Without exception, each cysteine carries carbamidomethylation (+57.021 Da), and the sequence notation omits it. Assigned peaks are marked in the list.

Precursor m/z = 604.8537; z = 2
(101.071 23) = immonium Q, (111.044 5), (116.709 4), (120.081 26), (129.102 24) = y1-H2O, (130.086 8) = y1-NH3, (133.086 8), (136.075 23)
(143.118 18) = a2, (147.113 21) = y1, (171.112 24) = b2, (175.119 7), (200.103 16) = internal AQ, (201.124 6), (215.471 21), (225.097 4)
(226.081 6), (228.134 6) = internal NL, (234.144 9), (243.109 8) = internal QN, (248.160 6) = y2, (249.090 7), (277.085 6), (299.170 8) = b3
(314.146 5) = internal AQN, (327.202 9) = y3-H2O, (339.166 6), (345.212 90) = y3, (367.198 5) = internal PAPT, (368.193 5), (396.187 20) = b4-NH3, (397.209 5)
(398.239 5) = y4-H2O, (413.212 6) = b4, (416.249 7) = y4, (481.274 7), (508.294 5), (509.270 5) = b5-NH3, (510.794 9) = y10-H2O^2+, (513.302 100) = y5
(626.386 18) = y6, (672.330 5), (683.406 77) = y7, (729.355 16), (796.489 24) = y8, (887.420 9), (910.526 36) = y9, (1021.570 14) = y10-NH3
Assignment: VAQNLGLPAPTK, very strong
Modifications: none
Chemical formula: C54H93N15O16
Bonds covered: 10 of 11
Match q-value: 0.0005
Neutral mass: 1207.693 Da
Stretches of unproven order: V1-A2

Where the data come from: The proteins were cleaved with trypsin. MS/MS acquired on Q Exactive HF.